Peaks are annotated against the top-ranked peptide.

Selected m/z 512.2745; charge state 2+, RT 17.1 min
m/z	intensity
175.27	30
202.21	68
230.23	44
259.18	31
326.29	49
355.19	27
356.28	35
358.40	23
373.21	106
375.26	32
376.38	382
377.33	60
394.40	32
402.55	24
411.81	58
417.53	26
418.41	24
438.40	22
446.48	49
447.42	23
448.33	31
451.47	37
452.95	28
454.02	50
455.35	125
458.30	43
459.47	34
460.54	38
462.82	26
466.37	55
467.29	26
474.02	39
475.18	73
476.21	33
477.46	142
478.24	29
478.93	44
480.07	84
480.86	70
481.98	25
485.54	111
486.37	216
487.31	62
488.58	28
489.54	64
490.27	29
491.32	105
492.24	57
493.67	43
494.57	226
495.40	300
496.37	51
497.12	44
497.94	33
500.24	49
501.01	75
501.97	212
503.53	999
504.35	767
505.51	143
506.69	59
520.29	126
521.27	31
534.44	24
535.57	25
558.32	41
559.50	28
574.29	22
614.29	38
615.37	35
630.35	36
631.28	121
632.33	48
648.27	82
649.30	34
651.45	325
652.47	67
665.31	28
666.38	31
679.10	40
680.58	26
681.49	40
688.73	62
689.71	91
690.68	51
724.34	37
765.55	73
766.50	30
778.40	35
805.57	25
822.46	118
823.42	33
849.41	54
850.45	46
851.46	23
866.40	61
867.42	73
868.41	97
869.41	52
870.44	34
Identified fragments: 202.21 b2 | 259.18 b3 | 355.19 b4-H2O | 373.21 b4 | 376.38 y1 | 377.33 y1 M+1 | 455.35 y6(2+) | 486.37 y2-H2O | 503.53 prec-H2O(2+) | 520.29 b5 | 521.27 b5 M+1 | 630.35 b6-H2O | 631.28 b6-NH3 | 632.33 b6-NH3 M+1 | 648.27 b6 | 649.30 b6 M+1 | 651.45 y3 | 652.47 y3 M+1 | 765.55 y4 | 766.50 y4 M+1 | 822.46 y5 | 823.42 y5 M+1
Call: NSGNFQK(+229.16) 0.99
PTMs: a TMT 6/10/11-plex tag on K7; Molecular formula: C41[13C]4H71N12[15N]O14; Calculated monoisotopic mass: 1022.5348 Da; Precursor mass error: -0.3 ppm; Matched intensity: 39%; Bonds covered: 6 of 6; Taxon: Homo sapiens; Precursor neutral mass: 1022.534 Da

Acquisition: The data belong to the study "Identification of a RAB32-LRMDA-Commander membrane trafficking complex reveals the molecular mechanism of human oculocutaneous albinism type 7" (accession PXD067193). The sample originates from Homo sapiens. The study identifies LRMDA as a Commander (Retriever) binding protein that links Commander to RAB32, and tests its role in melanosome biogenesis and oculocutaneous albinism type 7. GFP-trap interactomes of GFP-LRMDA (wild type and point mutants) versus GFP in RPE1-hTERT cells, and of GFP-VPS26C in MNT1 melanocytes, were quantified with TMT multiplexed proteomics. Conditions of this sample: material: GFP-trap pulldown from cultured cells; treatment: GFP-trap pull-down; method: TMT 10plex, high-pH fractionated, SPS-MS3, Proteome Discoverer result file. Digestion was done with trypsin. Fragmentation mode: CID. Fragment m/z values are accurate only to about 0.5.